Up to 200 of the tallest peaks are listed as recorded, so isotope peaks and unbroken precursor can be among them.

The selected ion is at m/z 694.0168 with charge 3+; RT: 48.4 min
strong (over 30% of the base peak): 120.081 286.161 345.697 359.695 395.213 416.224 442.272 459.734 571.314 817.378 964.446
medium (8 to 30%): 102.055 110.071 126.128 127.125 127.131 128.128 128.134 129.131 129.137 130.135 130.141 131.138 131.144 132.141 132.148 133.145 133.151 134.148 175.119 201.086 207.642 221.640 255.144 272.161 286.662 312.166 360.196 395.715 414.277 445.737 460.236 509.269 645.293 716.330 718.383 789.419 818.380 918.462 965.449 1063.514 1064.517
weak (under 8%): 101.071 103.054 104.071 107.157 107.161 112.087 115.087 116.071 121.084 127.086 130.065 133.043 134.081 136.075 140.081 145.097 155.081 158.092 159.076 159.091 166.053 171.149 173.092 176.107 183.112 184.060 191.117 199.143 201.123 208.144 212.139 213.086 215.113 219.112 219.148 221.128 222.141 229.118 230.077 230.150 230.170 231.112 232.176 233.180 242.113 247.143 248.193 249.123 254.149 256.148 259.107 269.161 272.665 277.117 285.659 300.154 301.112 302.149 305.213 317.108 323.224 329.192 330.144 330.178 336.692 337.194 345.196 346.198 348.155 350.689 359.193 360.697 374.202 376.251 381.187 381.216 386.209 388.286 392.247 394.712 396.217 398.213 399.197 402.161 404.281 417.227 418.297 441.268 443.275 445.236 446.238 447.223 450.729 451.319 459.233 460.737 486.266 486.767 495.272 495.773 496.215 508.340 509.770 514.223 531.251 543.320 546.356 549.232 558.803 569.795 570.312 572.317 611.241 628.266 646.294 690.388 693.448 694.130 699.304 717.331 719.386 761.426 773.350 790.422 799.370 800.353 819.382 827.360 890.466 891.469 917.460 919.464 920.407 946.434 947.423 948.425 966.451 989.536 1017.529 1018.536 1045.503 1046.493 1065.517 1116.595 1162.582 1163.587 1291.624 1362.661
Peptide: [+304.2071]-HEFAEVVFTANDSGPR [confident, 99%]
Calculated mass: 2079.0346 Da; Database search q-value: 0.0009; From protein: Transthyretin (TTR, O46375); Position in protein: 108-123; Specificity: one end was not made by the enzyme; Order taken from the database: G14-P15
Ions assigned: 102.055 immonium E, 110.071 immonium H, 112.087 immonium R-NH3, 120.081 immonium F, 121.084 immonium F isotope, 126.128 reporter, 127.086 int(GP-CO), 127.125 reporter, 127.131 reporter, 128.128 reporter, 128.134 reporter, 129.131 reporter, 129.137 reporter, 130.135 reporter, 130.141 reporter, 131.138 reporter, 131.144 reporter, 132.141 reporter, 132.148 reporter, 133.145 reporter, 133.151 reporter, 134.148 reporter, 145.097 int(TA-CO), 155.081 int(GP), 158.092 y1-NH3, 171.149 int(VV-CO), 173.092 int(TA), 175.119 y1, 191.117 int(FA-CO), 199.143 int(VV), 201.086 int(AE), 201.123 int(EV-CO), 219.112 int(FA), 219.148 int(VF-CO), 221.128 int(FT-CO), 221.640 b1++, 222.141 b1++ isotope, 229.118 int(EV), 230.077 int(ND), 231.112 int(FT-H2O), 242.113 int(SGP), 247.143 int(VF), 249.123 int(FT), 255.144 y2-NH3, 256.148 y2-NH3 isotope, 259.107 int(EF-H2O), 277.117 int(EF), 286.161 b2++, 286.662 b2++ isotope, 300.154 int(AEV), 301.112 int(AND), 305.213 intact tag, 312.166 y3-NH3, 317.108 int(NDS), 329.192 y3, 330.144 int(EFA-H2O), 348.155 int(EFA), 350.689 b3-H2O++, 359.695 b3++, 360.196 b3++ isotope, 360.697 b3++ 2nd isotope, 386.209 b4-H2O++, 395.213 b4++, 395.715 b4++ isotope, 396.217 b4++ 2nd isotope, 398.213 y4-H2O, 399.197 y4-NH3, 402.161 int(TAND), 414.277 a1, 416.224 y4, 417.227 y4 isotope, 442.272 b1, 443.275 b1 isotope, 447.223 int(FAEV), 450.729 b5-H2O++, 459.734 b5++, 460.236 b5++ isotope, 460.737 b5++ 2nd isotope, 509.269 b6++, 509.770 b6++ isotope, 514.223 y5-NH3, 531.251 y5, 543.320 a2, 558.803 b7++, 571.314 b2, 572.317 b2 isotope, 628.266 y6-NH3, 645.293 y6, 646.294 y6 isotope, 690.388 a3, 699.304 y7-NH3, 716.330 y7, 717.331 y7 isotope, 718.383 b3, 719.386 b3 isotope, 761.426 a4, 789.419 b4, 790.422 b4 isotope, 799.370 y8-H2O, 800.353 y8-NH3, 817.378 y8, 818.380 y8 isotope, 819.382 y8 2nd isotope, 890.466 a5, 891.469 a5 isotope, 918.462 b5, 919.464 b5 isotope, 946.434 y9-H2O, 947.423 y9-NH3, 948.425 y9-NH3 isotope, 964.446 y9, 965.449 y9 isotope, 966.451 y9 2nd isotope, 989.536 a6, 1017.529 b6, 1018.536 b6 isotope, 1045.503 y10-H2O, 1046.493 y10-NH3, 1063.514 y10, 1064.517 y10 isotope, 1065.517 y10 2nd isotope, 1116.595 b7, 1162.582 y11, 1163.587 y11 isotope, 1291.624 y12, 1362.661 y13

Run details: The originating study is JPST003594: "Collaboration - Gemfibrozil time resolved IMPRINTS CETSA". Source species: Homo sapiens. Time-resolved IMPRINTS-CETSA (thermal shift proteomics) study of PC3 prostate cancer cells treated with 1 mM gemfibrozil, to find proteins whose thermal stability changes over time after treatment. DMSO control and four treatment times (30 min, 2 h, 6 h, 12 h) in three biological replicates were TMT16-multiplexed per heating temperature and fractionated before LC-MS. Sample conditions: strain: PC3; fraction: 7. Digestion of the proteins employed trypsin. Run on Q Exactive, fragmented with HCD.